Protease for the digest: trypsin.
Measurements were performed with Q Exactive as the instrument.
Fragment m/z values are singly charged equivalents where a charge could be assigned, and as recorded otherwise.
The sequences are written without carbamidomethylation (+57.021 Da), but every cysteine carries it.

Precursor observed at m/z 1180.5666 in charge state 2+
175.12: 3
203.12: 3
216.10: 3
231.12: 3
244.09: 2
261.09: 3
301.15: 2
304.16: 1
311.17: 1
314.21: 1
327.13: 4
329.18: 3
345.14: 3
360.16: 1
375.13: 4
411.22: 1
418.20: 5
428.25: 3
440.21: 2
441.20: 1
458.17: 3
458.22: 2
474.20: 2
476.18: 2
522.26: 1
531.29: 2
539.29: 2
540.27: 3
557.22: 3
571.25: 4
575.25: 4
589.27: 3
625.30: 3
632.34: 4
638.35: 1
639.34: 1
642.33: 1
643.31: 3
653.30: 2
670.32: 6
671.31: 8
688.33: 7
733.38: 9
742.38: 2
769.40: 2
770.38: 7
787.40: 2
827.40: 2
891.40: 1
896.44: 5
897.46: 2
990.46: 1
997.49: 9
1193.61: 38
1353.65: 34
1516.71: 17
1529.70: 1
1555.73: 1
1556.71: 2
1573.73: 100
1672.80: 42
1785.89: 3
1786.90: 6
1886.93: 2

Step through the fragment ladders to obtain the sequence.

Converting the precursor at m/z 1180.5666 (2+) to neutral mass gives 2359.119 Da.

y-ion ladder, read starting at the C-terminus, from H2O plus a proton (19.018):
y1 175.12: +156.10 = R
y2 304.16: +129.04 = E
y3 418.20: +114.04 = N
y4 531.29: +113.09 = L/I
y5 632.34: +101.05 = T
y6 733.38: +101.04 = T
y7 896.44: +163.06 = Y
y8 997.49: +101.05 = T
y10 1193.61: +196.12 = a gap that may be P + V (this step gives no order)
y11 1353.65: +160.04 = C(+57.02)
y12 1516.71: +163.06 = Y
y13 1573.73: +57.02 = G
y14 1672.80: +99.07 = V
y15 1785.89: +113.09 = L/I
y16 1886.93: +101.04 = T
Last y ion to whole peptide (MH+): 473.20 = a gap of unknown composition

b ladder (N-terminus first), start = proton (1.007):
b2 231.12: +230.11 = a gap that may be M + V (this step gives no order)
b3 360.16: +129.04 = E
b4 474.20: +114.04 = N
b5 575.25: +101.05 = T
b6 688.33: +113.08 = L/I
b7 787.40: +99.07 = V

Putting the steps together: (230.11 Da)ENTLVGYC(196.12 Da)TYTTLNER. This is not a full sequence. Each L may be isoleucine.

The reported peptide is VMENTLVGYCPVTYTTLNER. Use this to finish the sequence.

VM accounts for the 230.11 gap (calc. 230.109).
PV accounts for the 196.12 gap (calc. 196.121).
Its calculated mass is 2359.119 Da, and the precursor gives 2359.119.

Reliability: 0.99
Ions assigned: y1+ (175.12), a2+ (203.12), internal NT (216.10), b2+ (231.12), internal EN (244.09), internal ME (261.09), y2+ (304.16), internal NTL-H2O (311.17), internal TLV (314.21), internal ENT-H2O (327.13), internal NTL (329.18), internal ENT (345.14), b3+ (360.16), internal MEN (375.13), y3+ (418.20), internal ENTL (458.22), b4+ (474.20), internal MENT (476.18), y4+ (531.29), b5+ (575.25), y5+ (632.34), b6-H2O+ (670.32), b6-NH3+ (671.31), b6+ (688.33), y6+ (733.38), b7-H2O+ (769.40), b7-NH3+ (770.38), b7+ (787.40), b8-NH3+ (827.40), y7+ (896.44), b9-NH3+ (990.46), y8+ (997.49), y10+ (1193.61), y11+ (1353.65), y12+ (1516.71), y13-H2O+ (1555.73), y13-NH3+ (1556.71), y13+ (1573.73), y14+ (1672.80), y15+ (1785.89), y15+ isotope (1786.90), y16+ (1886.93)